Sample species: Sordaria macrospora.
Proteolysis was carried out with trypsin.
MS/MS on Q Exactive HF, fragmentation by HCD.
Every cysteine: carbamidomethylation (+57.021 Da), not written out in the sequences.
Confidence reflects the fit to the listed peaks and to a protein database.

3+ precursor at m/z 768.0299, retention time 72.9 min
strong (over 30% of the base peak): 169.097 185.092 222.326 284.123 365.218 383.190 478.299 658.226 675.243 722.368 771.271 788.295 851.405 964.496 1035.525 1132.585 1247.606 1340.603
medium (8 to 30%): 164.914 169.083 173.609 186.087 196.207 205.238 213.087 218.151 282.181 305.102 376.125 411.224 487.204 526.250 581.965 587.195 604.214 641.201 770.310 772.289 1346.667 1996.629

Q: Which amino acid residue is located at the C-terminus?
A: Residue: lysine (K).

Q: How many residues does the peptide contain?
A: Residue count: 21.

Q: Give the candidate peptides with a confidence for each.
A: (+42.01)-AANNM(+15.99)NNPAVDPALEDELFAK
Confidence in the match: 99%
Other contenders: nothing close

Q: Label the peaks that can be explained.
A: 169.097 = internal PA | 185.092 = b2 | 186.087 = internal AN | 213.087 = internal DP | 218.151 = y2 | 282.181 = internal PAL | 284.123 = internal DPA | 365.218 = y3 | 376.125 = internal NNM(+15.99) | 383.190 = internal PAVD | 411.224 = internal PALE | 478.299 = y4 | 487.204 = internal LEDE | 526.250 = internal PALED | 722.368 = y6 | 771.271 = b7-NH3 | 788.295 = b7 | 851.405 = y7 | 964.496 = y8 | 1035.525 = y9 | 1132.585 = y10 | 1247.606 = y11 | 1346.667 = y12

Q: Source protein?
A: Isocitrate lyase (SMACR_04370, A0A8S8ZJP5), residues 2 to 22.